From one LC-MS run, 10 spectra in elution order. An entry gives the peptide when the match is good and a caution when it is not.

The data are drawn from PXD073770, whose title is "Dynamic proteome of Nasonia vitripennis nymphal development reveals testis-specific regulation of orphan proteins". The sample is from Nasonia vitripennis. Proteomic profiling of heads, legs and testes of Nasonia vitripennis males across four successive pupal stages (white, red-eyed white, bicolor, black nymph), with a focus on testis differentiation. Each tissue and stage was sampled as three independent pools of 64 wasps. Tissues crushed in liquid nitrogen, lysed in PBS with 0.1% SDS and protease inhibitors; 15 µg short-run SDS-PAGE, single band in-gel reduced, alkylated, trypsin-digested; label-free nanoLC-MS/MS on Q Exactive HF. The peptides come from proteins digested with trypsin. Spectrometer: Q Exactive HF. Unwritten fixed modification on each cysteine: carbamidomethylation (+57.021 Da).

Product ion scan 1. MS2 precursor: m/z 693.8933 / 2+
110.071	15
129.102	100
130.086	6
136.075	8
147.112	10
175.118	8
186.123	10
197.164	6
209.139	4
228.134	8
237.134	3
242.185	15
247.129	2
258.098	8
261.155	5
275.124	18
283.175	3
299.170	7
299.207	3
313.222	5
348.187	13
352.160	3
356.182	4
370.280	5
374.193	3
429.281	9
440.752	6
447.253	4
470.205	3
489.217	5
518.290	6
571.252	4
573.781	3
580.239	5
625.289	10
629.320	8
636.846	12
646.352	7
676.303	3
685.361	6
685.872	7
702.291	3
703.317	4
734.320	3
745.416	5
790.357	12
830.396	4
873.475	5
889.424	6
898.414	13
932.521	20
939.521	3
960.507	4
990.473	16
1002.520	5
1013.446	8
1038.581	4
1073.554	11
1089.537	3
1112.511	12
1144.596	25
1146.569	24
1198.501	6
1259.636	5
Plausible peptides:
* LKAAEQVQAVSNK via the M+1 peak (99%)
Modified residues: none | Elemental formula: C59H104N18O20 | Bonds covered: 12 of 12 | Stretches of unproven order: none
Peak identities: {"y1-H2O": 129.10, "y1-NH3": 130.09, "y1": 147.11, "b2": 242.19, "y2": 261.16, "int. VQA": 299.17, "b3": 313.22, "y3": 348.19, "y4": 447.25, "y5": 518.29, "y6-NH3": 629.32, "y12 2+": 636.85, "y6": 646.35, "y7": 745.42, "y8": 873.48, "b9": 939.52, "y9": 1002.52, "b10": 1038.58, "y10": 1073.55, "y11": 1144.60}

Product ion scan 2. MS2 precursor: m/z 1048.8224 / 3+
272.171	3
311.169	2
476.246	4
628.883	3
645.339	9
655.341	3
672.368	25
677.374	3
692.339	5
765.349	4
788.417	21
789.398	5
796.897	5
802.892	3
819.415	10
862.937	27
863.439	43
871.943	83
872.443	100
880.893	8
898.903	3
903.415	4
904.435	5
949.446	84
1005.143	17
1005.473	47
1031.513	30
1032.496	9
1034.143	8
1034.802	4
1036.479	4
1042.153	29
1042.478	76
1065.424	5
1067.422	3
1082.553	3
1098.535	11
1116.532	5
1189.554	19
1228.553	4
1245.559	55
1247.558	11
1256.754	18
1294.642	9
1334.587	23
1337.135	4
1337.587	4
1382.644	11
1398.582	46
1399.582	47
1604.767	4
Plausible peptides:
* EGPGNPGRPNPGDGNMGRPMGGPQQQQQQR via the M+2 peak (60%)
Peak identities: {"b8": 765.35, "b18 2+": 880.89, "y17 2+": 949.45, "y29 3+": 1005.14, "y29 3+ M+1": 1005.47, "precursor-H2O 3+": 1042.15, "precursor-NH3 3+": 1042.48, "y22 2+": 1189.55, "b25 2+": 1228.55, "b13": 1245.56, "y12": 1382.64, "b15-NH3": 1399.58}

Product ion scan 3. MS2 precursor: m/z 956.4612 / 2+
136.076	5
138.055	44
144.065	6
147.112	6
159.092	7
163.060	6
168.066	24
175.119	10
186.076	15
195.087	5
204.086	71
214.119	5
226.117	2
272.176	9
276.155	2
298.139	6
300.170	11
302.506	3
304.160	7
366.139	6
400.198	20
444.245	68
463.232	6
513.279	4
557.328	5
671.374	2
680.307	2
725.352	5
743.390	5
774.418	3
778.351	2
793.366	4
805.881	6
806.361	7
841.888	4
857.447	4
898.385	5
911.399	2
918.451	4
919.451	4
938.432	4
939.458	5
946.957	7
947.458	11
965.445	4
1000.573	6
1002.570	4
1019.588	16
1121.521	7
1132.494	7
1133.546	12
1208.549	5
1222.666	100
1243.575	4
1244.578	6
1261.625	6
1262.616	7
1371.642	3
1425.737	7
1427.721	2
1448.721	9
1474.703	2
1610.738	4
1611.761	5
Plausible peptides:
* WLYWQSQTEEQQKR via the M+2 peak (65%)
Peak identities: {"Imm-Y": 136.08, "Imm-W": 159.09, "y1": 175.12, "a2": 272.18, "b2": 300.17, "b3": 463.23, "y12 2+": 805.88, "y7": 918.45, "y7 M+1": 919.45, "precursor-NH3 2+": 946.96, "precursor-NH3 2+ M+1": 947.46, "y9": 1133.55, "y10-NH3": 1244.58, "y10": 1261.63, "y12": 1610.74}

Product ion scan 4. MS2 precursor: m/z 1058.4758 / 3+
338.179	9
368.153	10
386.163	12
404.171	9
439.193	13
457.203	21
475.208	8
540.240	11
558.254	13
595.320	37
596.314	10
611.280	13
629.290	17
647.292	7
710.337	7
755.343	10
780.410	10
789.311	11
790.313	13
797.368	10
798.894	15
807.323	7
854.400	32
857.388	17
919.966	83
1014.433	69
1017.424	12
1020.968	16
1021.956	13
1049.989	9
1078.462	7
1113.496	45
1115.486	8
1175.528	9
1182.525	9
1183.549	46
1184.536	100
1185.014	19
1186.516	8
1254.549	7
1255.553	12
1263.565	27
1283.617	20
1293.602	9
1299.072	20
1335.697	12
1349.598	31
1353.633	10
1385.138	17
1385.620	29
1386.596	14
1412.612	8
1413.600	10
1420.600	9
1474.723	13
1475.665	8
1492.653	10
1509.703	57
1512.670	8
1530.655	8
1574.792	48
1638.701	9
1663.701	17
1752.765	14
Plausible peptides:
* TSGSAATACPLDCKNEPEVAVCGSDGSIYR via the M+1 peak (99%)
Modified residues: only the fixed ones | Elemental formula: C128H206N38O50S3 | Bonds covered: 19 of 29 | Protein's organism: Nasonia vitripennis | Stretches of unproven order: T1-S2, G3-A5, P10-L11, C13-K14, N15-E16, P17-E18, G26-I28, Y29-R30
Peak identities: {"y2": 338.18, "b5-H2O": 386.16, "b5": 404.17, "b6-H2O": 457.20, "b6": 475.21, "b7-H2O": 558.25, "y5": 595.32, "b8-H2O": 629.29, "b8": 647.29, "y6": 710.34, "y14 2+": 755.34, "b9-H2O": 789.31, "b9-H2O M+1": 790.31, "y7": 797.37, "b9": 807.32, "y8": 854.40, "y9": 1014.43, "y18 2+": 1020.97, "b20-NH3 2+": 1021.96, "y19 2+": 1078.46, "y10": 1113.50, "y21 2+": 1183.55, "y11": 1184.54, "y22-H2O 2+": 1254.55, "y22 2+": 1263.57, "y12": 1283.62, "y23 2+": 1299.07, "y24 2+": 1349.60, "y25 2+": 1385.14, "b14": 1420.60, "y28 2+": 1492.65, "y14": 1509.70, "b16": 1663.70, "y16": 1752.77}

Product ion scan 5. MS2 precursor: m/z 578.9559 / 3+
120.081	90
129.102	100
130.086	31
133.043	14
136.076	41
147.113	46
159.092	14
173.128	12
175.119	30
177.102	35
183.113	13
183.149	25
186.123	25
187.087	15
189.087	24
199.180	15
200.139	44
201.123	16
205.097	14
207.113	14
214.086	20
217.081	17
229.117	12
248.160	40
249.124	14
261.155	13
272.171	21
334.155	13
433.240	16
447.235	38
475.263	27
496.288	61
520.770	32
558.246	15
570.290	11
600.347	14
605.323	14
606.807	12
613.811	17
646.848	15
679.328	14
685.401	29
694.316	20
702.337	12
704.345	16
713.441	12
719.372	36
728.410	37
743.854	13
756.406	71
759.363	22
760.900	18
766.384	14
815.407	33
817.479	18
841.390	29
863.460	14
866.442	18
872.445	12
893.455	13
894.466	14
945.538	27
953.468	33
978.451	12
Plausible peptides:
* REPLPYHFWMETK via the M+1 peak (99%)
Modified residues: none | Elemental formula: C82H116N20O20S | Bonds covered: 8 of 12 | Stretches of unproven order: R1-L4, P5-Y6
Peak identities: {"Imm-F": 120.08, "y1-H2O": 129.10, "y1-NH3": 130.09, "Imm-Y": 136.08, "y1": 147.11, "Imm-W": 159.09, "y2": 248.16, "b7 2+": 447.24, "b4": 496.29, "b8 2+": 520.77, "b9 2+": 613.81, "b10 2+": 679.33, "a6": 728.41, "b11 2+": 743.85, "b6": 756.41, "y6": 841.39, "b7": 893.46, "b7 M+1": 894.47, "y7": 978.45}

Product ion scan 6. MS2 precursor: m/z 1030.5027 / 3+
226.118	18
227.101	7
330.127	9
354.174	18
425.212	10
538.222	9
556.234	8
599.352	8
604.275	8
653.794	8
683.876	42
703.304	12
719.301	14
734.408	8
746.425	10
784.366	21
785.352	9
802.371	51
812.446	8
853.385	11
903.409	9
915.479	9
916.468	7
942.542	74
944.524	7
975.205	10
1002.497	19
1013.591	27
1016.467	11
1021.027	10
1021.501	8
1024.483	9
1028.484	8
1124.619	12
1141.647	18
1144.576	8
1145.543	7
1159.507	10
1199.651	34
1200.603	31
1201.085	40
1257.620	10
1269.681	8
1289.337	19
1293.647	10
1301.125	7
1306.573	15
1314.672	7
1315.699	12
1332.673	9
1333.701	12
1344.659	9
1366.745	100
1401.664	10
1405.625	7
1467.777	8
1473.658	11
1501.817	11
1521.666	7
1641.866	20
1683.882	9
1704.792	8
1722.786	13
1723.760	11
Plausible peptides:
* EAEMNKVPEMFVDTTPQQAPVFTTHLK via the M+1 peak (99%)
Modified residues: none | Elemental formula: C137H214N34O43S2 | Bonds covered: 16 of 26 | Stretches of unproven order: E1-E3, N5-K6, P8-E9, D13-T14, P20-V21, T23-K27
Peak identities: {"int. PQ": 226.12, "int. PE": 227.10, "b3": 330.13, "int. PQQ": 354.17, "int. PQQA": 425.21, "y5": 599.35, "int. PEMFV": 604.28, "b11 2+": 653.79, "y12 2+": 683.88, "b6": 703.30, "int. PEMFVD": 719.30, "y13 2+": 734.41, "y6": 746.43, "b7-H2O": 784.37, "b7-NH3": 785.35, "b7": 802.37, "b15-NH3 2+": 853.39, "y8": 942.54, "y9": 1013.59, "precursor-NH3 3+": 1024.48, "b9": 1028.48, "y10-NH3": 1124.62, "y10": 1141.65, "b10": 1159.51, "y11": 1269.68, "b11": 1306.57, "y23 2+": 1314.67, "y12": 1366.75, "b12": 1405.63, "y13": 1467.78, "y15": 1683.88, "b15-H2O": 1704.79, "b15": 1722.79}

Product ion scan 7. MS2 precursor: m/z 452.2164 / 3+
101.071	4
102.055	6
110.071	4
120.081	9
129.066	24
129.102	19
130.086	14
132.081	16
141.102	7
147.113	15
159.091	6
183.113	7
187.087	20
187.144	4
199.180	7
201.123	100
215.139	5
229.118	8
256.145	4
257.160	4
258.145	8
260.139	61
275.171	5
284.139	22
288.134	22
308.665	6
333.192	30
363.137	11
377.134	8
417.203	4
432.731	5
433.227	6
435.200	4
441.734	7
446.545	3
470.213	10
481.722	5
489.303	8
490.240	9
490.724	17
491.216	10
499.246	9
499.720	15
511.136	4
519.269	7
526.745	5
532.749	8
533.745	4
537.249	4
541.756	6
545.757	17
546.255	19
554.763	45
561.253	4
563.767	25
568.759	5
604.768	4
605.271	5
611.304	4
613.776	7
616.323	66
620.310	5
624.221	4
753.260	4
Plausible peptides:
* DLEDLELTIQK + a calcium ion in place of two protons (+37.947 Da) (site open) (90%)
Peak identities: {"Imm-Q": 101.07, "Imm-E": 102.06, "y1-H2O": 129.10, "y1-NH3": 130.09, "y1": 147.11, "a2": 201.12, "b2": 229.12, "y2-H2O": 257.16, "y2-NH3": 258.15, "y2": 275.17, "precursor-NH3 3+": 446.55, "y4": 489.30, "y8-H2O 2+": 490.24, "y8 2+": 499.25, "b4": 511.14, "y9-H2O 2+": 554.76, "y9 2+": 563.77, "y10-H2O 2+": 611.30, "y10 2+": 620.31, "b5": 624.22, "b6": 753.26}

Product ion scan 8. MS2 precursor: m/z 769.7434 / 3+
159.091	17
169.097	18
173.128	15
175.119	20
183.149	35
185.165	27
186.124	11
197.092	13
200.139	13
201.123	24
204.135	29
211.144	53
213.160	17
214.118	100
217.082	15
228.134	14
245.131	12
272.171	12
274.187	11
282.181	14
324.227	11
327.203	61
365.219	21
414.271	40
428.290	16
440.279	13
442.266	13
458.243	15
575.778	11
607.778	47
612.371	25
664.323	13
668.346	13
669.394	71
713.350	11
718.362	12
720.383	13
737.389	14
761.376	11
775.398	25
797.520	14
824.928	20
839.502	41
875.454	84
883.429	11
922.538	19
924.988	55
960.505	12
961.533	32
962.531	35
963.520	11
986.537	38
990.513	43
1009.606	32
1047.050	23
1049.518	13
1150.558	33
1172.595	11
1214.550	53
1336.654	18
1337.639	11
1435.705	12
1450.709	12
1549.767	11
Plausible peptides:
* VNLMVTVVDYDRIGTSEPIGK via the M+1 peak (99%)
Modified residues: none | Elemental formula: C101H168N26O33S | Bonds covered: 10 of 20 | Stretches of unproven order: V1-N2, Y10-E17, P18-I19, G20-K21
Peak identities: {"a2": 186.12, "b2-NH3": 197.09, "y2": 204.14, "b2": 214.12, "b3": 327.20, "y4": 414.27, "b4": 458.24, "y12 2+": 668.35, "y14 2+": 775.40, "y15 2+": 824.93, "y16 2+": 875.45, "y17 2+": 924.99, "y18 2+": 990.51, "y19 2+": 1047.05, "y13": 1450.71}

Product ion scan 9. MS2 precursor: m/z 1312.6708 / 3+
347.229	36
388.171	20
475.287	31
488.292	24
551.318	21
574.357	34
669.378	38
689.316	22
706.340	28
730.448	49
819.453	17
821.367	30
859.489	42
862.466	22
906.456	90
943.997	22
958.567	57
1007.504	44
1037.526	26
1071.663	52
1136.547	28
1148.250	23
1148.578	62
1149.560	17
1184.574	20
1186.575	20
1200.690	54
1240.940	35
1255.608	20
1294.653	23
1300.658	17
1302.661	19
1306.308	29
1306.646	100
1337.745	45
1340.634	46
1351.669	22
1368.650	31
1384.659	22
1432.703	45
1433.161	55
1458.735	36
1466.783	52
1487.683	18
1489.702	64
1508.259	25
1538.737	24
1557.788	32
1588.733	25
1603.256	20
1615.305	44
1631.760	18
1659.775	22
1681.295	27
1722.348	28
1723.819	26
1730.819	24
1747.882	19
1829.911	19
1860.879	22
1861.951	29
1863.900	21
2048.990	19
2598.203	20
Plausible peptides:
* TLYDNVDVVTIRENTEGEYSGIEHEIVEGVVQSIK via the M+1 peak (90%)
Modified residues: none | Elemental formula: C171H272N44O62 | Bonds covered: 18 of 34 | Protein's organism: Nasonia vitripennis | Stretches of unproven order: T1-L2, Y3-V6, T10-I11, R12-E18, S20-I22, E25-I26, S33-K35
Peak identities: {"y3": 347.23, "y4": 475.29, "y5": 574.36, "y12 2+": 669.38, "b6-NH3": 689.32, "b6": 706.34, "y7": 730.45, "b7": 821.37, "y8": 859.49, "y16 2+": 862.47, "y17 2+": 944.00, "y9": 958.57, "y11": 1200.69, "y33 3+": 1240.94, "precursor-H2O 3+": 1306.31, "precursor-NH3 3+": 1306.65, "y12": 1337.75, "y24 2+": 1351.67, "y26 2+": 1458.74, "y13": 1466.78, "y27 2+": 1508.26, "b27 2+": 1538.74, "y28 2+": 1557.79, "b28 2+": 1603.26, "y29 2+": 1615.31, "b29 2+": 1631.76, "b30 2+": 1681.30, "b31-NH3 2+": 1722.35, "b31 2+": 1730.82, "b18": 2048.99, "b23": 2598.20}

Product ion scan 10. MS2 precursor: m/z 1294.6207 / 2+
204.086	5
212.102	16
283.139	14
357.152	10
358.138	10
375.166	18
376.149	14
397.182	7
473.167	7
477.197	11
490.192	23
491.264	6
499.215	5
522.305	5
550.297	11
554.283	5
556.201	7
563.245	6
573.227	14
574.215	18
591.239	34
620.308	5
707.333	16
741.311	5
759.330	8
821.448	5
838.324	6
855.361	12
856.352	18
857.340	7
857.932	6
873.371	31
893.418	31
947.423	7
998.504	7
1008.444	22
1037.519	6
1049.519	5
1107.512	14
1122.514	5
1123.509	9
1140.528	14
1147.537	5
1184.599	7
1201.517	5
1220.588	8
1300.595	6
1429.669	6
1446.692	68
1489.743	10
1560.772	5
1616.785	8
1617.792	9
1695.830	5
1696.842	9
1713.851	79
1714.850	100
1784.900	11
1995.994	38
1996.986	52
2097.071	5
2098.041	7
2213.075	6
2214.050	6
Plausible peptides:
* NPYDTPNAPGLPEIVDWSENMVK via the M+2 peak (99%)
Modified residues: none | Elemental formula: C115H172N28O38S | Bonds covered: 15 of 22 | Stretches of unproven order: N1-P2, P6-N7, G10-L11, P12-E13, N20-K23
Peak identities: {"b2": 212.10, "int. PNA": 283.14, "b3-H2O": 357.15, "b3-NH3": 358.14, "b3": 375.17, "int. PYD": 376.15, "b4-NH3": 473.17, "int. PYDT": 477.20, "b4": 490.19, "y4": 491.26, "int. PNAPGL": 550.30, "int. PEIVD": 554.28, "a5": 563.25, "b5-H2O": 573.23, "b5-NH3": 574.22, "b5": 591.24, "y5": 620.31, "y6": 707.33, "b8-H2O": 855.36, "b8-NH3": 856.35, "b8": 873.37, "y7": 893.42, "y18 2+": 998.50, "y8": 1008.44, "y9": 1107.51, "b11-H2O": 1122.51, "b11-NH3": 1123.51, "b11": 1140.53, "y10": 1220.59, "y12-NH3": 1429.67, "y12": 1446.69, "b15-H2O": 1560.77, "y14": 1616.79, "y14 M+1": 1617.79, "y15-H2O": 1695.83, "y15-NH3": 1696.84, "y15": 1713.85, "y15 M+1": 1714.85, "y16": 1784.90, "y18": 1995.99, "y18 M+1": 1996.99}